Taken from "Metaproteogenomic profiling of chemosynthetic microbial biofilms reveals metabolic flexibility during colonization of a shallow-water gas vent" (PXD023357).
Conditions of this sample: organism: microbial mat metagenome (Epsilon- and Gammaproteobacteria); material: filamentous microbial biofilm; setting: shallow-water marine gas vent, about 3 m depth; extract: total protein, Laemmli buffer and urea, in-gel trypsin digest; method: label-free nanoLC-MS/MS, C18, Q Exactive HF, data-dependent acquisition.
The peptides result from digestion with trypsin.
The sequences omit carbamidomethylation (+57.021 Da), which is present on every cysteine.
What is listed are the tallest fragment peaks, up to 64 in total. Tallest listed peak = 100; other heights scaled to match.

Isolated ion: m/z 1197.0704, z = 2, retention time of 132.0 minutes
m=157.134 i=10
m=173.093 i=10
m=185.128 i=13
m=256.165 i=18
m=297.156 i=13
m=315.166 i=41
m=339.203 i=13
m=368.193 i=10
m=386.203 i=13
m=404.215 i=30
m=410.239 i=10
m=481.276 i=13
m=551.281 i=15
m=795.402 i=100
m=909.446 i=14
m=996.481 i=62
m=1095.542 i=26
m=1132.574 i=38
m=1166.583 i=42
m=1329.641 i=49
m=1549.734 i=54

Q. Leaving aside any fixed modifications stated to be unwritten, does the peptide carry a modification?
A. No, nothing to report.

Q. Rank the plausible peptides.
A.
1. IAATAADTEGYYAVSNPFFGAEK (prob. 99%)

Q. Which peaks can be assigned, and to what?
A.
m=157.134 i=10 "a2"
m=173.093 i=10 "int AT"
m=185.128 i=13 "b2"
m=256.165 i=18 "b3"
m=297.156 i=13 "?"
m=315.166 i=41 "int AATA"
m=339.203 i=13 "b4-H2O"
m=368.193 i=10 "?"
m=386.203 i=13 "y4-H2O"
m=404.215 i=30 "y4"
m=410.239 i=10 "b5-H2O"
m=481.276 i=13 "b6-H2O"
m=551.281 i=15 "y5"
m=795.402 i=100 "y7"
m=909.446 i=14 "y8"
m=996.481 i=62 "y9"
m=1095.542 i=26 "y10"
m=1132.574 i=38 "?"
m=1166.583 i=42 "y11"
m=1329.641 i=49 "y12"
m=1549.734 i=54 "y14"

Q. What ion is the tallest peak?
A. Ion: y7. m/z: 795.402. Corresponds to the last 7 residues (PFFGAEK), charge 1+.

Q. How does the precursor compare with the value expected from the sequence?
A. Error +1.6 ppm vs. calculated m/z 1197.0684.